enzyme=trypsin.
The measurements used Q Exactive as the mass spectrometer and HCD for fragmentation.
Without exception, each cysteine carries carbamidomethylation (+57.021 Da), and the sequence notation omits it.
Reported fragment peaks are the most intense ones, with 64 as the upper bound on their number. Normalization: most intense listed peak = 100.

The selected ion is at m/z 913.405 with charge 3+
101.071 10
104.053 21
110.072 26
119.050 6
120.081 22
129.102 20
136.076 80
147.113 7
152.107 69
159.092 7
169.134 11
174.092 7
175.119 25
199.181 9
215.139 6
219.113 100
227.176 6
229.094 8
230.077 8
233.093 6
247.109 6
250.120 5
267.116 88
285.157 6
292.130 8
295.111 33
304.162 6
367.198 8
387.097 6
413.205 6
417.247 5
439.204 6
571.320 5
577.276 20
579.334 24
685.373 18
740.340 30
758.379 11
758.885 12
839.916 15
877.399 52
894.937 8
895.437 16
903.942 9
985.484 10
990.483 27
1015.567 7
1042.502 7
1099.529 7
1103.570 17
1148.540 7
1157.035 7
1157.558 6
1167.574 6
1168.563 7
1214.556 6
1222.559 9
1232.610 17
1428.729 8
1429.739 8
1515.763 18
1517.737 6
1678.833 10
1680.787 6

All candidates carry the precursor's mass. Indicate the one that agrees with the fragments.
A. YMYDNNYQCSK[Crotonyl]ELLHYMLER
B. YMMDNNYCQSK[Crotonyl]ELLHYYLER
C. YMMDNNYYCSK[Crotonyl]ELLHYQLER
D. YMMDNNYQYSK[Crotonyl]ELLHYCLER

YMMDNNYQYSK[Crotonyl]ELLHYCLER, candidate D. Matched b and y ions by option: 5 for A, 10 for B, 10 for C and 22 for D.

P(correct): 99%
Interpreted peaks: 175.12 (y1), 304.16 (y2), 417.25 (y3), 577.28 (y4), 740.34 (y5), 877.40 (y6), 439.20 (y6++), 990.48 (y7), 1103.57 (y8), 1232.61 (y9), 1428.73 (y10), 1515.76 (y11), 758.38 (y11++), 1678.83 (y12), 839.92 (y12++), 903.94 (y13++), 985.48 (y14++), 1042.50 (y15++), 1099.53 (y16++), 1157.04 (y17++), 1222.56 (y18++), 295.11 (b2), 894.94 (y13-H2O++), 895.44 (y13-NH3++), 267.12 (a2), 199.18 (int. LL-CO), 227.18 (int. LL), 229.09 (int. NN), 230.08 (int. DN), 292.13 (int. YQ), 413.21 (int. SK[Crotonyl]E), 101.07 (imm(Q)), 104.05 (imm(M)), 110.07 (imm(H)), 136.08 (imm(Y)), 758.89 (y11++ isotope), 1429.74 (y10 isotope)